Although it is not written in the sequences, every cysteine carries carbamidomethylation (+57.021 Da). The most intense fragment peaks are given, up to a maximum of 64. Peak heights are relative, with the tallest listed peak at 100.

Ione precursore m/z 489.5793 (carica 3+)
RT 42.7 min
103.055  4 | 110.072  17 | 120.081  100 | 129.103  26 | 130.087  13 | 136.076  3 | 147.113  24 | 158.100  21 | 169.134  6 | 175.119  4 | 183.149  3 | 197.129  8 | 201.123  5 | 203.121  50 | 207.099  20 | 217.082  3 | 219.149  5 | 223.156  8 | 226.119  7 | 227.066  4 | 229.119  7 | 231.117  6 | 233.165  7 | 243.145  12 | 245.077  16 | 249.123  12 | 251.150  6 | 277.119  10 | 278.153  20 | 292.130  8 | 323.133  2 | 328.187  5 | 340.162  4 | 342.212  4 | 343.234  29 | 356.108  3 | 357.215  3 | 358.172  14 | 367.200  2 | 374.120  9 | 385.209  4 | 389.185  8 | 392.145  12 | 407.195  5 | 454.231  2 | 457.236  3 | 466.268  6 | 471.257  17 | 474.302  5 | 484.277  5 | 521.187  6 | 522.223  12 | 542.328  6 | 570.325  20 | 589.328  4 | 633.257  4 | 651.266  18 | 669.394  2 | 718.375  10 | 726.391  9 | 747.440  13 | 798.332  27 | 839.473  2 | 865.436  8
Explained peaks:
* 120.081 = Imm-F
* 129.103 = y1-H2O
* 130.087 = y1-NH3
* 147.113 = y1
* 201.123 = int DL-CO
* 217.082 = int ED-CO
* 226.119 = b2-NH3
* 227.066 = int ED-H2O
* 229.119 = int DL
* 243.145 = b2
* 245.077 = int ED
* 249.123 = int FE-CO
* 277.119 = int FE
* 278.153 = y2
* 328.187 = int DLV
* 340.162 = b3-H2O
* 356.108 = int EDE-H2O
* 357.215 = int KDL
* 358.172 = b3
* 374.120 = int EDE
* 389.185 = y3-H2O
* 392.145 = int FED
* 407.195 = y3
* 454.231 = b4-NH3
* 471.257 = b4
* 521.187 = int FEDE
* 522.223 = y4
* 542.328 = a5
* 570.325 = b5
* 633.257 = y5-H2O
* 651.266 = y5
* 669.394 = b6
* 798.332 = y6
Proposed sequence: NKDLVVFEDEMK
Confidence: 99%
Formula: C64H103N15O22S
Calculated mass: 1465.7123 Da
Matched intensity: 61%
Bonds covered: 10 of 11
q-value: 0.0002
Source protein: Ferredoxin-NADP(+) reductase subunit alpha (TPE_1107, S5ZZD5)
Position in protein: 136-147

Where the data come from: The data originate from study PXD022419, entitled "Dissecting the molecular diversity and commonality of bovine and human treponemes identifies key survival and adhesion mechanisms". Sample conditions: organism: Treponema pedis; material: cell pellet. Peptides were produced with trypsin as the protease. The instrument used was Q Exactive.